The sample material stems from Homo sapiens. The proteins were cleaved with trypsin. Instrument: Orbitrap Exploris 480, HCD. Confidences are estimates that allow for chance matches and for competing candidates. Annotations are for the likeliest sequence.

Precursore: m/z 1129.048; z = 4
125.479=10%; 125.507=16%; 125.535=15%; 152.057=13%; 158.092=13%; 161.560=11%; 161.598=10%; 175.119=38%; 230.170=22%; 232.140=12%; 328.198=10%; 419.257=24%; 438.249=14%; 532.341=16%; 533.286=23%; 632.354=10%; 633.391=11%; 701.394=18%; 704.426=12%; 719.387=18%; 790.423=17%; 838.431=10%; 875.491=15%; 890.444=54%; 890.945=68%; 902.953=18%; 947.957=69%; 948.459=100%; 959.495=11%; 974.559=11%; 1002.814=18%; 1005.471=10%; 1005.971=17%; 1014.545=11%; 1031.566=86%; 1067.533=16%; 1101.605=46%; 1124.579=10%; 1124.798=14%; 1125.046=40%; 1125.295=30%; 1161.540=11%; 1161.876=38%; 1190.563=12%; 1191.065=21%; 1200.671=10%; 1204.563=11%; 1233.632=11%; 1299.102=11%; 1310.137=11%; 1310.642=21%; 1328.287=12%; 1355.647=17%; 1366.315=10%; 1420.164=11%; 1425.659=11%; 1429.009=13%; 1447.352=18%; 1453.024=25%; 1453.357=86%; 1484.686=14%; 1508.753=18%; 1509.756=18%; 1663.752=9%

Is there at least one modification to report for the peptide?
Yes. Reportable: a TMTpro tag on the N-terminus.

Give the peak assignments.
y_1-NH3+ = 158.09, y_1+ = 175.12, y_2+ = 232.14, y_3-NH3+ = 328.20, b_1+ = 419.26, b_2+ = 532.34, y_5+ = 533.29, y_6+ = 632.35, b_3+ = 633.39, b_4+ = 704.43, y_7+ = 719.39, y_8+ = 790.42, b_13++ = 838.43, b_6+ = 875.49, y_16++ = 890.44, y_16++ M+1 = 890.95, b_14++ = 902.95, y_17++ = 947.96, y_17++ M+1 = 948.46, b_15++ = 959.50, b_7+ = 974.56, y_18++ = 1005.47, y_18++ M+1 = 1005.97, y_10-NH3+ = 1014.55, y_10+ = 1031.57, b_17++ = 1067.53, p-NH3++++ = 1124.80, p-NH3++++ M+1 = 1125.05, p-NH3++++ M+2 = 1125.30, b_28+++ = 1161.54, b_28+++ M+1 = 1161.88, y_21++ = 1190.56, y_21++ M+1 = 1191.07, y_12+ = 1233.63, b_21++ = 1310.14, b_21++ M+1 = 1310.64, y_14+ = 1508.75, y_14+ M+1 = 1509.76

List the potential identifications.
(tmtpro)-NLTANGVASREEEEISELQEDDRDQFSDQLASVGMLGR [99%]

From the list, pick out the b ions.
b1, b2, b3, b4, b6, b7, b13, b14, b15, b17, b21 and b28.